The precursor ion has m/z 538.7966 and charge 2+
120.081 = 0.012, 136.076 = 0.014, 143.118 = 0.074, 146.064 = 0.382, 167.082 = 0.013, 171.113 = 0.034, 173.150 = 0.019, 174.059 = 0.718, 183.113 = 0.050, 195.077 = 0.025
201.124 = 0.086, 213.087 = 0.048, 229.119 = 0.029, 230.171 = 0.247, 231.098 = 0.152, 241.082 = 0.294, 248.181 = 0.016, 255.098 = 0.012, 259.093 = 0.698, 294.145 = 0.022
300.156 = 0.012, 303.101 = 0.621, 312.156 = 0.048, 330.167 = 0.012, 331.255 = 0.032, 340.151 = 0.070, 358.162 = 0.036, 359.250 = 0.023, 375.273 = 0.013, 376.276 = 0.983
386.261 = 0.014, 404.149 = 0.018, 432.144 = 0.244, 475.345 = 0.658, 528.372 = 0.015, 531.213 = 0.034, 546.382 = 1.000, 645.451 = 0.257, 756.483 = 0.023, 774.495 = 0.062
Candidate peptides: {"(ac)-MEEVAVK(tmt)": 0.99}
Modified residues: acetylation on the N-terminus and a TMT 6/10/11-plex tag on K7; Elemental formula: C44[13C]4H82N9[15N]O15S; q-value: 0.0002; Protein: Chromosomal protein D1 (D1, P22058); Position in protein: 1-7; Species: Drosophila melanogaster; Order not shown by the fragments: none
Identified fragments: 143.118: int(VA-CO) | 146.064: a1 | 171.113: int(VA) | 174.059: b1 | 201.124: int(EV-CO) | 229.119: int(EV) | 230.171: intact tag | 231.098: int(EE-CO) | 241.082: int(EE-H2O) | 259.093: int(EE) | 300.156: int(EVA) | 303.101: b2 | 340.151: int(EEV-H2O) | 358.162: int(EEV) | 359.250: y1-NH3 | 376.276: y1 | 404.149: a3 | 432.144: b3 | 475.345: y2 | 528.372: y3-H2O | 531.213: b4 | 546.382: y3 | 645.451: y4 | 756.483: y5-H2O | 774.495: y5

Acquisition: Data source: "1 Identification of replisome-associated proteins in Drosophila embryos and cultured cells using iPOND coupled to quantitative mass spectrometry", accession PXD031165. The sample originates from Drosophila melanogaster. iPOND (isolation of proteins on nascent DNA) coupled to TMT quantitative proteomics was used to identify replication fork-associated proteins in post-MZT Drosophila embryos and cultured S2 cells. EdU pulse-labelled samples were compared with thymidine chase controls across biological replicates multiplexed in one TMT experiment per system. The proteins were cleaved with trypsin. For these spectra the fragmentation method was HCD.